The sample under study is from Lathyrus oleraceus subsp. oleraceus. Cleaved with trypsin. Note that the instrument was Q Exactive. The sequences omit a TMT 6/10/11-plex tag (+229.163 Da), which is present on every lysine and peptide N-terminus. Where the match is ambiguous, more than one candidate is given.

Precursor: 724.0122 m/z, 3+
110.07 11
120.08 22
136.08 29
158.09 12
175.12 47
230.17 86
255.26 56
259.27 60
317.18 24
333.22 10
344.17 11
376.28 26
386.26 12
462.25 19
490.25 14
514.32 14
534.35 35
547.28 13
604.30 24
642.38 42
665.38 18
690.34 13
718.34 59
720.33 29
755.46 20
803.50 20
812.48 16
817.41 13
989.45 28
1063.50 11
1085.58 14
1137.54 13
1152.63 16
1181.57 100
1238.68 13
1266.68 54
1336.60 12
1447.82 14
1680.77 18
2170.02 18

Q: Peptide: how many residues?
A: 17 amino acid residues.

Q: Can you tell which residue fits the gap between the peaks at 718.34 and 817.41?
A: The match is valine (V): gap 99.07, residue mass 99.07.

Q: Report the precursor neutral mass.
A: 2169.015 Da, i.e. (m/z − 1.00728) × 3.

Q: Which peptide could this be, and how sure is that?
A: MEGGNVGDTGFREETWR 99%

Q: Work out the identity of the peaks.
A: imm(F) at 120.08; y1-NH3 at 158.09; y1 at 175.12; intact tag at 230.17; a1 at 333.22; y2-NH3 at 344.17; y3 at 462.25; b2 at 490.25; b3 at 547.28; b4 at 604.30; a5 at 690.34; b5 at 718.34; y5 at 720.33; b6 at 817.41; b8 at 989.45; y8-NH3 at 1063.50; y9 at 1181.57; y11-NH3 at 1336.60; y15 at 1680.77; prec at 2170.02

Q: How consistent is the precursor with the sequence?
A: The m/z calculates to 724.0110, so the error is +1.6 ppm.